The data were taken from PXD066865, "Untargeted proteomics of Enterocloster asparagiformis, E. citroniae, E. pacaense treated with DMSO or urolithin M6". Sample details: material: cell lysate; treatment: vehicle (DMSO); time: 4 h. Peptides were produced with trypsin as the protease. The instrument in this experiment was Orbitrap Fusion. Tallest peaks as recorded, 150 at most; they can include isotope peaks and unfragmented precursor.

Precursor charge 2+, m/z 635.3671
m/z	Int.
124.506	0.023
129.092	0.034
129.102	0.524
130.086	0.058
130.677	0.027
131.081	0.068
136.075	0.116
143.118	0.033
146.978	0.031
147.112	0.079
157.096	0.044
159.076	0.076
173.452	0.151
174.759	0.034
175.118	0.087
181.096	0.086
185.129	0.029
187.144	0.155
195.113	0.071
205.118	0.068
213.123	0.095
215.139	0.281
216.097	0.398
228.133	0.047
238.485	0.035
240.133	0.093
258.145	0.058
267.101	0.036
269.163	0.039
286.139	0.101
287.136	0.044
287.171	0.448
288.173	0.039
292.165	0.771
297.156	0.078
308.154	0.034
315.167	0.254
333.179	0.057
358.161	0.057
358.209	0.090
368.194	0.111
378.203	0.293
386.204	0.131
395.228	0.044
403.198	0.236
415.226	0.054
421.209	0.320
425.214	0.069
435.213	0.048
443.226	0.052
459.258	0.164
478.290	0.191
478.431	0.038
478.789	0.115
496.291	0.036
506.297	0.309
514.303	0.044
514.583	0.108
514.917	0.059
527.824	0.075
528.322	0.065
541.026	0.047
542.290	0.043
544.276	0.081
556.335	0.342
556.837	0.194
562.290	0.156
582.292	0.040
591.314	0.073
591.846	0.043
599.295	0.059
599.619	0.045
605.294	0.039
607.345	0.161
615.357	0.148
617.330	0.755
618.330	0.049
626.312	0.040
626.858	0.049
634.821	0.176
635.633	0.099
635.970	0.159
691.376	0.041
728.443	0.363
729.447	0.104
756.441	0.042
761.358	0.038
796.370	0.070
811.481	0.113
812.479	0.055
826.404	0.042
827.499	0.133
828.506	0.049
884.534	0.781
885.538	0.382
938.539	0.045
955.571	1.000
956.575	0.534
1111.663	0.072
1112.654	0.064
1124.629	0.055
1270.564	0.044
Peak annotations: 147.112 -> y1 +K | 459.258 -> y4 +PSQ | 615.357 -> y5 +R | 728.443 -> y6 +I | 884.534 -> y8 +GV | 955.571 -> y9 +A | 478.290 -> y9^2+ | 527.824 -> y10^2+ +V | 1111.663 -> y11 +G | 556.335 -> y11^2+ | 159.076 -> b2 +SA | 216.097 -> b3 +G | 315.167 -> b4 +V | 386.204 -> b5 +A | 443.226 -> b6 +G | 542.290 -> b7 +V | 811.481 -> b9 +IR | 129.102 -> y1-H2O | 130.086 -> y1-NH3 | 258.145 -> y2-NH3 | 938.539 -> y9-NH3 | 297.156 -> b4-H2O | 368.194 -> b5-H2O | 425.214 -> b6-H2O | 131.081 -> a2 | 287.171 -> a4 | 358.209 -> a5 | 514.303 -> a7 | 626.858 -> p-NH3^2+ | 157.096 -> int. GV | 228.133 -> int. AGV | 288.173 -> a4 M+1 | 478.789 -> y9^2+ M+1 | 528.322 -> y10^2+ M+1 | 556.837 -> y11^2+ M+1 | 729.447 -> y6 M+1 | 812.479 -> b9 M+1 | 885.538 -> y8 M+1 | 956.575 -> y9 M+1
Peptide: SAGVAGVIRPSQK
Confidence in the match: confident, 99%
Mass error: -0.3 ppm; Explained intensity: 53%; Bond coverage: 9 of 12; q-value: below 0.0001; Source protein: PTS system, N-acetylglucosamine-specific IIBC component (nagE, C0D227); Protein's organism: [Clostridium] asparagiforme; Order not fixed by the main ion series: S1-A2, P10-Q12